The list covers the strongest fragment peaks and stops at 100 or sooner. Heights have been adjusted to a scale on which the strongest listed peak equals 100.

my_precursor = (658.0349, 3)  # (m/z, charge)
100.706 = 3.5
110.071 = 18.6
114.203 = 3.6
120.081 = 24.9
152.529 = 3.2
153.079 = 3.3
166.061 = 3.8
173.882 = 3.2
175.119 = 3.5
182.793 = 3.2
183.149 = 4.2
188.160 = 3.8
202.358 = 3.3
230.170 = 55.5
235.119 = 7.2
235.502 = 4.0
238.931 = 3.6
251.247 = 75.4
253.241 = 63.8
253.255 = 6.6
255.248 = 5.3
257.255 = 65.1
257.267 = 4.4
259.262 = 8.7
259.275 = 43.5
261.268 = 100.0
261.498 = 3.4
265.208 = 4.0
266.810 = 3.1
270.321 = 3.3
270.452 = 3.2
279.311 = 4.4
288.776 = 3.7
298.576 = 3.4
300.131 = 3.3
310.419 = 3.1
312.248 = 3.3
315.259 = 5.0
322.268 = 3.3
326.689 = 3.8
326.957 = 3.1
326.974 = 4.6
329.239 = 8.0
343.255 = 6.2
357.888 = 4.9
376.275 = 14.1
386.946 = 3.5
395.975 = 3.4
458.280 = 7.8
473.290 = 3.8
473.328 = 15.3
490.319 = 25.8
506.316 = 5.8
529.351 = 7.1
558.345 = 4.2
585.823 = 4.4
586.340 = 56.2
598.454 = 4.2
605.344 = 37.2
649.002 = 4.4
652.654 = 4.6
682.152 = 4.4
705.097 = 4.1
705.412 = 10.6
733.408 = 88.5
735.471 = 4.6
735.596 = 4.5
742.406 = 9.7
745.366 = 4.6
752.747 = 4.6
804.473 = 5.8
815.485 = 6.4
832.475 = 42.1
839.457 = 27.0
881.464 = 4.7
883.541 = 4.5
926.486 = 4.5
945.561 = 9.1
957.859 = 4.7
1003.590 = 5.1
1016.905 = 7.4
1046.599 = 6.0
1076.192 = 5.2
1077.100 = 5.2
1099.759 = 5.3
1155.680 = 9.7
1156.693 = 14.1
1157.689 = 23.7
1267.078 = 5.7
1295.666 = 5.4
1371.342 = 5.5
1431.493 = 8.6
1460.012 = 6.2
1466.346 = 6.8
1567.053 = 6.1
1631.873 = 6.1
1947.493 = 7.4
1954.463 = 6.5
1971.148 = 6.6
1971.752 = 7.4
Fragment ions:
376.275,y1
490.319,y2
605.344,y3
742.406,y4
839.457,y5
926.486,y6
329.239,b1
458.280,b2
586.340,b3
733.408,b4
832.475,b5
945.561,b6
1046.599,b7
473.290,y2-NH3
558.345,a3
705.412,a4
110.071,immonium H
120.081,immonium F
230.170,tag ion
Top candidate: (tmt)-VEQFVLTSPHDNK(tmt)
Confidence in the match: 99%
Runners-up: none
Precursor mass error: -0.1 ppm
Explained intensity: 38%
Bond coverage: 12 of 12
Source protein: serine--tRNA ligase (MGAL_10B017460, A0A8B6DXE5)
Species: Mytilus galloprovincialis
Residues the ladder does not order: none

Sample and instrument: Sampled organism(s): Mytilus galloprovincialis. The sample: run type: fraction series; material: gills; mixed conditions: control, solvent control (acetone) and TDCPP 10 µg/L at 7 and 28 days; extract: high pH reversed-phase peptide fraction; fraction: fraction 7. Proteolysis was carried out with trypsin. Data acquired on LTQ Orbitrap Elite.